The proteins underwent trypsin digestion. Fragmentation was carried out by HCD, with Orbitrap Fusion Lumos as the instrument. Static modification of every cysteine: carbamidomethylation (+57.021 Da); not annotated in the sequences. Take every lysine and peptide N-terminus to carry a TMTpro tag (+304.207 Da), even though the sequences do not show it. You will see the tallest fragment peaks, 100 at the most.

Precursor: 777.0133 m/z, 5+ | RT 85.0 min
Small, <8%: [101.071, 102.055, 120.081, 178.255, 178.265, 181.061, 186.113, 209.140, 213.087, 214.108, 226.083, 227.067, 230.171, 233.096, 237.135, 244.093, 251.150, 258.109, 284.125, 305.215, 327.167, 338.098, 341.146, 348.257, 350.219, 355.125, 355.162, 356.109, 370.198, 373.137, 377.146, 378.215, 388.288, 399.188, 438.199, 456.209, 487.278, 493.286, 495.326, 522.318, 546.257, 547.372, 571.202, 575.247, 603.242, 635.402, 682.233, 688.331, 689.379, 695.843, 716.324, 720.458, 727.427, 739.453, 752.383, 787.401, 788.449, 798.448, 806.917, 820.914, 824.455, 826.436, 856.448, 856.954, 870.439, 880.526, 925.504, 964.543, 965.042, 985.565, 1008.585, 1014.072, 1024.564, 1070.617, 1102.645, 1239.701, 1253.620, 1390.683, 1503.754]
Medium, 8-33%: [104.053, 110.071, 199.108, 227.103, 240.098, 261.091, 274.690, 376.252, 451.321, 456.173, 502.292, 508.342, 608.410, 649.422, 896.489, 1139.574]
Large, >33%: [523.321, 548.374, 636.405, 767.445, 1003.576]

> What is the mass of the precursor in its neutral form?
The neutral mass is 3880.030 Da, from (m/z − 1.00728) × 5.

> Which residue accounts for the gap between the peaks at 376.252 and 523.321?
The distance between the peaks is 147.069, which fits the residue mass of phenylalanine (F), 147.068.

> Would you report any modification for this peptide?
Modifications to report: none.

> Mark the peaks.
y1 at 451.321, y2 at 548.374, y2^2+ at 274.690, y3 at 649.422, y4 at 720.458, y7 at 1003.576, y7^2+ at 502.292, y8 at 1102.645, y9 at 1239.701, y15^2+ at 964.543, y16^2+ at 1014.072, y17^2+ at 1070.617, b1 at 376.252, b2 at 523.321, b3 at 636.405, b4 at 767.445, b5 at 896.489, b7 at 1139.574, y7-18 at 985.565, y7-18^2+ at 493.286, a1 at 348.257, a2 at 495.326, a3 at 608.410, a4 at 739.453, TP internal at 199.108, HV-28 internal at 209.140, DP internal at 213.087, PE internal at 227.103, ME-28 internal at 233.096, HV internal at 237.135, EQ-18 internal at 240.098, QD internal at 244.093, HI internal at 251.150, EQ internal at 258.109, ME internal at 261.091, PEG internal at 284.125, GATP internal at 327.167, QDP internal at 341.146, LHV internal at 350.219, EQD-18 internal at 355.125, PEGA internal at 355.162, EQD internal at 373.137, NDF internal at 377.146, DPEN internal at 456.173, PEGAT internal at 456.209, HLHV internal at 487.278, PENDF internal at 603.242, PENDFL internal at 716.324, immonium Q at 101.071, immonium E at 102.055, immonium M at 104.053, immonium H at 110.071, immonium F at 120.081, intact tag at 305.215, y15^2+ M+1 at 965.042

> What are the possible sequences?
- AFLMEQDPENDFLVTSHIHLHVPEGATPK 99%

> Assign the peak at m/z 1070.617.
m/z 1070.617 is due to y17^2+, that is, the last 17 residues (LVTSHIHLHVPEGATPK), charge 2+.